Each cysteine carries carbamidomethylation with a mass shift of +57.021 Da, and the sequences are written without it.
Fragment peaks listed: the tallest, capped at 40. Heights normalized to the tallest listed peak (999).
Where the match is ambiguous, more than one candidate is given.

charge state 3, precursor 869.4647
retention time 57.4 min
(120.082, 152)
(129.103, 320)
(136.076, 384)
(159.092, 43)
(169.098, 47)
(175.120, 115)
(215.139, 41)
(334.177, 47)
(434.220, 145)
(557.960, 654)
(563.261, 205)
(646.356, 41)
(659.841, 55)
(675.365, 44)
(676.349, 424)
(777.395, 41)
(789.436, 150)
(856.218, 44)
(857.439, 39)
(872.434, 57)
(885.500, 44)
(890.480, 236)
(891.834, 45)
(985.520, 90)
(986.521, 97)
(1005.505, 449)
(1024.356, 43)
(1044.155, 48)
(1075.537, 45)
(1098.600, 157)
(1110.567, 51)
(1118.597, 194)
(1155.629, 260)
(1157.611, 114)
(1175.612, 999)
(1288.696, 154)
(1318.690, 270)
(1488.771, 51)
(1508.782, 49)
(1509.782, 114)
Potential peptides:
* KPMSINSNLLGYIGIDTIIEQMR | firm
Modified residues: none
Molecular formula: C114H192N30O35S2
Monoisotopic mass: 2605.3608 Da
Precursor mass error: +4.4 ppm
Taxon: Homo sapiens
Measured neutral mass: 2605.372 Da
Residues whose order the peaks leave open: K1-N8, Q21-M22
Assigned peaks:
136.076 imm(Y)
175.120 y1
215.139 int. TI
334.177 int. LGY
434.220 y3
563.261 y4
659.841 b12^2+
676.349 y5
789.436 y6
872.434 b8
890.480 y7
985.520 b9
986.521 b9 isotope
1005.505 y8
1098.600 b10
1118.597 y9
1155.629 b11
1157.611 y10-H2O
1175.612 y10
1288.696 y11
1318.690 b12
1508.782 y13

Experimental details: Sampled organism(s): Homo sapiens. Peptides were fragmented with HCD.